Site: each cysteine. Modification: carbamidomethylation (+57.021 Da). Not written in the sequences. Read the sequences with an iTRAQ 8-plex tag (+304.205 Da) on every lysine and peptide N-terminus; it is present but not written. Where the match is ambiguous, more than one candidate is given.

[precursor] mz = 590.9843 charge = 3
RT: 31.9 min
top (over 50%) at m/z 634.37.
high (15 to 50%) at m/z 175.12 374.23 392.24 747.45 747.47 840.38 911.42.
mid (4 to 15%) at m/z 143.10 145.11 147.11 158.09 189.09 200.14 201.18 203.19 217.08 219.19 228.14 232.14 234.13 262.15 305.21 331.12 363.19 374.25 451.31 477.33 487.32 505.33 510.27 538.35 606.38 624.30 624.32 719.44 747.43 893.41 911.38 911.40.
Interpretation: SLELIASENFTSR, high
Bond coverage: 11 of 12 | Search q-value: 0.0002 | Measured neutral mass: 1769.931 Da
Ions assigned: 158.09 y1-NH3, 175.12 y1, 217.08 int SE, 262.15 y2, 331.12 int SEN, 363.19 y3, 392.24 b1, 477.33 a2, 487.32 b2-H2O, 505.33 b2, 510.27 y4, 606.38 a3, 624.30 y5, 634.37 b3, 747.45 b4, 840.38 y7, 893.41 y8-H2O, 911.42 y8

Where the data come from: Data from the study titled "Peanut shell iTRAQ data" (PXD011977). Organism: Arachis hypogaea. The sample: run type: fraction series; material: shell; extract: high-pH reversed-phase peptide fraction; itraq channels: mixed treatment conditions. Proteolytic enzyme: trypsin. Instrument = TripleTOF 5600.